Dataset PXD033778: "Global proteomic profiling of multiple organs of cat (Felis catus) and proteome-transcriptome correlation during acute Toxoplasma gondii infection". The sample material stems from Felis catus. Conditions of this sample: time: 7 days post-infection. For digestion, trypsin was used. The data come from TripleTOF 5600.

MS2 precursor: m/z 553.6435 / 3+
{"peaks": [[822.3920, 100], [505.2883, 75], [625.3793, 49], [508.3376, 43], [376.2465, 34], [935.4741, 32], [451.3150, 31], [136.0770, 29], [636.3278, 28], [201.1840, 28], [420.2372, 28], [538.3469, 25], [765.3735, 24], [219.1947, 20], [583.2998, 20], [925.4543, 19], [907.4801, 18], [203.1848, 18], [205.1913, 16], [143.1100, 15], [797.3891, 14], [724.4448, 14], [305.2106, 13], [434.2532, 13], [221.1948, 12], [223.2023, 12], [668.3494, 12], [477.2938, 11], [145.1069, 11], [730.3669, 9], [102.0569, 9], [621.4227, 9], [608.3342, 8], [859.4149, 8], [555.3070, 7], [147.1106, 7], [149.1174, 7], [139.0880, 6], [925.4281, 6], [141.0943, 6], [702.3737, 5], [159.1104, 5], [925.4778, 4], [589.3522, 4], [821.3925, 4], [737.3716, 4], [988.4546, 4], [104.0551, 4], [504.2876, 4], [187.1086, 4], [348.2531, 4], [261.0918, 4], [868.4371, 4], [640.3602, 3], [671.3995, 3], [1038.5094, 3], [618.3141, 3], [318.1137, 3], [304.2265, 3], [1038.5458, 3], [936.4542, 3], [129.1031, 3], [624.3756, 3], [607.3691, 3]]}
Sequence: [+304.2054]-AEMEGLVSSK[+304.2054] (confidence 99%)
Modified residues: an iTRAQ 8-plex tag on the N-terminus and an iTRAQ 8-plex tag on K10; Elemental formula: C57[13C]14H123N17[15N]2O23S; Calculated mass: 1657.9170 Da; Precursor mass error: -5.0 ppm; Share of listed intensity explained: 51%; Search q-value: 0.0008; Protein: Myosin heavy chain 11 (MYH11, A0ABI7XLU1); Species: Felis catus; Neutral mass: 1657.909 Da; Order not shown by the fragments: none
Fragment ions: {"y1": 451.3150, "y2": 538.3469, "y3": 625.3793, "y4": 724.4448, "b1": 376.2465, "b2": 505.2883, "b3": 636.3278, "b4": 765.3735, "b5": 822.3920, "b6": 935.4741, "y3-H2O": 607.3691, "b3-H2O": 618.3141, "a1": 348.2531, "a2": 477.2938, "a3": 608.3342, "a4": 737.3716, "a6": 907.4801, "tag ion": 305.2106}